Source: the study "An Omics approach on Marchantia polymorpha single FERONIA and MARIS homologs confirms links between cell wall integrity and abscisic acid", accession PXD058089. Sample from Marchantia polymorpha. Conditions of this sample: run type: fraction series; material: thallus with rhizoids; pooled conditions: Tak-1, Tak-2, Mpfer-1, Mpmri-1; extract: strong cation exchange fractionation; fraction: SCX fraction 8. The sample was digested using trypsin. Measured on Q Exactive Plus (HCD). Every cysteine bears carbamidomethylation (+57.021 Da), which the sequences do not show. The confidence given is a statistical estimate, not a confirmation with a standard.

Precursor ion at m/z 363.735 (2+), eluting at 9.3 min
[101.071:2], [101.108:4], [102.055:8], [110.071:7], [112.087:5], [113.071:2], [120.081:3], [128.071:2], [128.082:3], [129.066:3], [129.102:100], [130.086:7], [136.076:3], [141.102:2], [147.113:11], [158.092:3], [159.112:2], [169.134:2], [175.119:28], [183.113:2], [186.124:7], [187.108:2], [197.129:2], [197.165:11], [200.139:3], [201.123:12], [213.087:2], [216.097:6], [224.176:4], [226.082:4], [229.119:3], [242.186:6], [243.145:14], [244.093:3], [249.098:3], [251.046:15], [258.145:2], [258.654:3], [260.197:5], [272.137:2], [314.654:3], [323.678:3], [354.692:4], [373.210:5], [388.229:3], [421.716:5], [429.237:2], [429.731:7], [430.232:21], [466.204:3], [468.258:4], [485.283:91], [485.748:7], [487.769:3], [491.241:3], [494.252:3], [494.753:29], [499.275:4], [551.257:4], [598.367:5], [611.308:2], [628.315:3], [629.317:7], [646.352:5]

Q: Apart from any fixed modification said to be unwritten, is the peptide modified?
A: None.

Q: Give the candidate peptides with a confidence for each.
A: KIPGVGR (prob. 95%)

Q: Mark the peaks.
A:
mz,ion
101.108,a1
112.087,Imm-R-NH3
158.092,y1-NH3
175.119,y1
224.176,b2-H2O
242.186,b2
243.145,y5²⁺
388.229,y4
468.258,y5-NH3
485.283,y5
598.367,y6

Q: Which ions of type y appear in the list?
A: y1, y4, y5 and y6.

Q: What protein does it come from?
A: UmuC domain-containing protein (Mp_4g03530, A0AAF6B5W3), residues 235 to 241; it is shared, with other genes numbering 1.

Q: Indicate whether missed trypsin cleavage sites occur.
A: 1, located after K1.

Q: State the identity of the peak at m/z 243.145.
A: m/z 243.145 is identified as y5²⁺, representing the last 5 residues (PGVGR), charge 2+.